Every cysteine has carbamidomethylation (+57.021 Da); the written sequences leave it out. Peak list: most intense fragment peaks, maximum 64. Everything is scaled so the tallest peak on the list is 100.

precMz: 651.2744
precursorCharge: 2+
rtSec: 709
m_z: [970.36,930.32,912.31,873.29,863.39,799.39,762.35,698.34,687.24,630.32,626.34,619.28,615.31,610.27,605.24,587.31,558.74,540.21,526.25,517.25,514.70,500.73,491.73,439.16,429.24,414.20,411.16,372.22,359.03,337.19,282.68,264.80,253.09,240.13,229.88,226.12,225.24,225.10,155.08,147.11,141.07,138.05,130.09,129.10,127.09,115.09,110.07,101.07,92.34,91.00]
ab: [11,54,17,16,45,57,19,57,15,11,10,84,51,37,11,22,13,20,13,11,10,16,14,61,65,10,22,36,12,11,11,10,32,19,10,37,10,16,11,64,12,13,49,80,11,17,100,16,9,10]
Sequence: ADDHTM(+15.99)GEGPQK
Conf.: 0.99
Modifications: oxidation on M6 | Theoretical neutral mass: 1300.5354 Da | Precursor error: -0.9 ppm | Backbone bonds with an ion: 7 of 11 | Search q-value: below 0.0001 | Source protein: STXBP1 (MEDL_53419, A0A8S3U5K4) | Protein positions: 211-222 | Measured neutral mass: 1300.534 Da
Identified fragments: 110.07 is imm. H, 619.28 is prec-CH4SO(2+), 129.10 is y1-H2O, 429.24 is y4, 147.11 is y1, 439.16 is b4, 698.34 is y7-CH4SO, 799.39 is y8-CH4SO, 930.32 is b9, 615.31 is y6, 130.09 is y1-NH3, 863.39 is y8, 226.12 is int PQ, 372.22 is y3, 253.09 is int DH, 411.16 is a4, 540.21 is b5, 762.35 is y7, 912.31 is b9-H2O, 873.29 is b8, 500.73 is y9(2+), 225.10 is int DH-CO, 101.07 is imm. Q, 687.24 is b6, 491.73 is y9-H2O(2+), 127.09 is int GP-CO, 155.08 is int GP

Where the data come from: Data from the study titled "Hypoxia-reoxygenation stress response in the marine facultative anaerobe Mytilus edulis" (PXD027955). Sample: Mytilus edulis. Sample details: material: digestive gland mitochondria; extract: phosphoprotein enrichment; treatment: normoxic control. Proteins were digested with trypsin. Acquisition was done on Q Exactive.